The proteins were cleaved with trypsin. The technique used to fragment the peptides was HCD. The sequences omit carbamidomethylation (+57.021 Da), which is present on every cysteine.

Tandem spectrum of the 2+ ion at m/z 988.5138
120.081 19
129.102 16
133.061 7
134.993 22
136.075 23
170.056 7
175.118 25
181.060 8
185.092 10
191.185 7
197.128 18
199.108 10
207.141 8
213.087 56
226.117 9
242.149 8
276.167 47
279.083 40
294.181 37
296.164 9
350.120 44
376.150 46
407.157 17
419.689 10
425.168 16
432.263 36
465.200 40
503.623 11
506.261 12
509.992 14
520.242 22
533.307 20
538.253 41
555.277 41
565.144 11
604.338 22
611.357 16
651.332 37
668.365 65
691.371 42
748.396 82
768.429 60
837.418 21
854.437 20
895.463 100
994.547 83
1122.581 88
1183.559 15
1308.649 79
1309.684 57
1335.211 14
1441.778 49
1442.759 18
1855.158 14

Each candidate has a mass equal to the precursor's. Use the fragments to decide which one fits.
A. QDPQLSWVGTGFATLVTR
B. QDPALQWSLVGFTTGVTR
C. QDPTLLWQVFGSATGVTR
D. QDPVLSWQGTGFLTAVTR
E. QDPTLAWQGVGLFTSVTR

Answer: C

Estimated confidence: very high, 99%
Labelled peaks: 120.081 immonium F | 175.118 y_1 | 185.092 int DP-CO | 199.108 int PT | 213.087 int DP | 276.167 y_2 | 425.168 b_4-NH3 | 432.263 y_4 | 533.307 y_5 | 538.253 b_5-NH3 | 555.277 b_5 | 604.338 y_6 | 611.357 int PTLLW | 651.332 b_6-NH3 | 668.365 b_6 | 691.371 y_7 | 748.396 y_8 | 837.418 b_7-NH3 | 854.437 b_7 | 895.463 y_9 | 994.547 y_10 | 1122.581 y_11 | 1308.649 y_12